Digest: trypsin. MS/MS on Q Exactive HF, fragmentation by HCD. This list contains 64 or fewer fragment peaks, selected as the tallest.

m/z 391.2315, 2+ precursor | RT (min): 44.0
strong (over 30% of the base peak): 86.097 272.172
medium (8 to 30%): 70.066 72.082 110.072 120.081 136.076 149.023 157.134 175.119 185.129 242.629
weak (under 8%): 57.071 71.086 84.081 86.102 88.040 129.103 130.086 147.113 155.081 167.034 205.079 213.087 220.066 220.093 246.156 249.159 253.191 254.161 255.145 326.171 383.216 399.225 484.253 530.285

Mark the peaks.
175.119: y1 +R, 272.172: y2 +P, 484.253: y4 +PD, 242.629: y4²⁺, 185.129: b2 +LA, 254.161: y2-H2O, 255.145: y2-NH3, 157.134: a2, 213.087: internal PD, 326.171: internal LPD, 70.066: immonium P, 86.097: immonium L/I, 88.040: immonium D

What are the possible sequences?
LALPDPR
Certainty: 98%

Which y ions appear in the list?
y1, y2 and y4.

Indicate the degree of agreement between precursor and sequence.
The calculated m/z is 391.2320, so the error is -1.2 ppm.

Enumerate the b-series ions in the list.
b2.